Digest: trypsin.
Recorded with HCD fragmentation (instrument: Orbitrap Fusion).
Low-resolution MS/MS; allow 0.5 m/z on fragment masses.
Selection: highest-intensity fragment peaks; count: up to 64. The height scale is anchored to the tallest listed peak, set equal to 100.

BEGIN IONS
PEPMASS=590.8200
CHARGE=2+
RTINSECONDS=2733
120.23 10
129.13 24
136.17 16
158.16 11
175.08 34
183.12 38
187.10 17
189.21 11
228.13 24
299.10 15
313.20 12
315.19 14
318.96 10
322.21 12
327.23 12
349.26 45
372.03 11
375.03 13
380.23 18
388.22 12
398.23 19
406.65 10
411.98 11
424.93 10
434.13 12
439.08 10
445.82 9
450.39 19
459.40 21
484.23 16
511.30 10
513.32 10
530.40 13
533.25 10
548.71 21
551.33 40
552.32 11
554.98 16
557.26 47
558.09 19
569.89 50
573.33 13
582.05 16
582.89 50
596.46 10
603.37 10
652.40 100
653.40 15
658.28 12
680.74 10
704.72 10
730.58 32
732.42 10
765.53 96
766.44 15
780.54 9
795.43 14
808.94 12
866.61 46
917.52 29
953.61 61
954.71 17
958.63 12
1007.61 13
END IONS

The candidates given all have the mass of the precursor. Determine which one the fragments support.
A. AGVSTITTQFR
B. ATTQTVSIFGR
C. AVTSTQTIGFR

A - AGVSTITTQFR.

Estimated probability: 99%
Ions assigned: 175.08 [y1]; 322.21 [y2]; 450.39 [y3]; 551.33 [y4]; 652.40 [y5]; 765.53 [y6]; 866.61 [y7]; 953.61 [y8]; 129.13 [b2]; 228.13 [b3]; 315.19 [b4]; 158.16 [y1-17]; 398.23 [b5-18]; 511.30 [b6-18]; 582.05 [parent-18^2]; 120.23 [immonium F]; 552.32 [y4 iso1]; 653.40 [y5 iso1]; 766.44 [y6 iso1]; 954.71 [y8 iso1]